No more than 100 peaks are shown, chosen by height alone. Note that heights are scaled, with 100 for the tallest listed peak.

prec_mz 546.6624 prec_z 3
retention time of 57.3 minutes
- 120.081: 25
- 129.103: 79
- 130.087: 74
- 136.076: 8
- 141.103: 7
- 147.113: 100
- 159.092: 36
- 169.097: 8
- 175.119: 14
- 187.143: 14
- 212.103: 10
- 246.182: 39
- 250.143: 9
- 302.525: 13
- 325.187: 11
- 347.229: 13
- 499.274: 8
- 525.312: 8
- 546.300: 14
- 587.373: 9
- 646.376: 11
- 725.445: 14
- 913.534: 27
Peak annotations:
m/z 129.103: y1-H2O
m/z 130.087: y1-NH3
m/z 147.113: y1
m/z 212.103: int(PN)
m/z 246.182: y2
m/z 250.143: b4++
m/z 325.187: int(IPN)
m/z 347.229: y3
m/z 499.274: b4
m/z 525.312: b9++
m/z 646.376: b11++
m/z 725.445: b6
m/z 913.534: y8
Peptide candidates:
- RRADLIPNLIETVK | 0.80
- RRADLLPNLIETVK | 0.10

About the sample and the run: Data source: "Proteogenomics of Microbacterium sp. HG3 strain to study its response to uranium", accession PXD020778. Organism(s): Microbacterium sp. Sample conditions: strain: HG3. Proteins were subjected to digestion with trypsin. The spectra were recorded on Q Exactive HF.